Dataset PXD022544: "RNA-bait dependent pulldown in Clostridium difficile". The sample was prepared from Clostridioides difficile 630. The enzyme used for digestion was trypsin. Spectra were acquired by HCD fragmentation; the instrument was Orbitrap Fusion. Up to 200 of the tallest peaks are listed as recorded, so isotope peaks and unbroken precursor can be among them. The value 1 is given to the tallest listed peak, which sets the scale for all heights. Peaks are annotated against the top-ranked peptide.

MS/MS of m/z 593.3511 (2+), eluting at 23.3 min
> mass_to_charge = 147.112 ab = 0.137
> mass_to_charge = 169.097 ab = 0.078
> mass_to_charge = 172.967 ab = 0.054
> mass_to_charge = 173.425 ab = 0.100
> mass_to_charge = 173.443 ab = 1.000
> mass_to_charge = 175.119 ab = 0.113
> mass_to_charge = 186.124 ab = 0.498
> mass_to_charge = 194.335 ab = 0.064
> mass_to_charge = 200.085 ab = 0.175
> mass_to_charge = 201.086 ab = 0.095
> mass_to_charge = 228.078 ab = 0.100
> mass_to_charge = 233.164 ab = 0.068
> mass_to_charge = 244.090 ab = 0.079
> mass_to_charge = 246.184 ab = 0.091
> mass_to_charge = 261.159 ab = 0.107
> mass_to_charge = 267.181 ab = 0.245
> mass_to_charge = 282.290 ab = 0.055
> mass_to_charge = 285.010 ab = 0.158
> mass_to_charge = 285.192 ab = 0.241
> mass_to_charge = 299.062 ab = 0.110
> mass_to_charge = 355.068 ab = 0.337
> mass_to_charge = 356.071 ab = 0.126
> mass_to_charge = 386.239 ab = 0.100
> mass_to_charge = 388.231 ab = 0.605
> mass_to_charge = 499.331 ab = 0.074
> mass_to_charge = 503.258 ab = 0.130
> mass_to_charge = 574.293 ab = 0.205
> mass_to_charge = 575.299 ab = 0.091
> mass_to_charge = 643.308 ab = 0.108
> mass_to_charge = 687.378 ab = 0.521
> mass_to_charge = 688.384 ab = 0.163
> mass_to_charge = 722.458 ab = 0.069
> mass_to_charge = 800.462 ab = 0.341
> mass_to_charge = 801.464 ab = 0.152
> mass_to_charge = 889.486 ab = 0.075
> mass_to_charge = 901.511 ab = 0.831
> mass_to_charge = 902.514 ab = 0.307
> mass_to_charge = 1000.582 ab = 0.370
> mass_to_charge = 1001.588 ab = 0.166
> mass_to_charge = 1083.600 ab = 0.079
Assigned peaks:
mz,ion
175.119,y1 +R
388.231,y4 +GGV
503.258,y5 +D
574.293,y6 +A
687.378,y7 +L
800.462,y8 +I
901.511,y9 +T
1000.582,y10 +V
186.124,b2 +GK
285.192,b3 +V
386.239,b4 +T
499.331,b5 +I
169.097,b2-17
267.181,b3-18
575.299,y6 isotope
688.384,y7 isotope
801.464,y8 isotope
902.514,y9 isotope
1001.588,y10 isotope
ID: GKVTILADGGVR (confident)
Mods: none; Elemental formula: C51H92N16O16; From protein: L-lactate oxidase (CD630_12630, Q18BC8); Position in protein: 260-271; Taxon: Clostridioides difficile; Observed mass: 1184.688 Da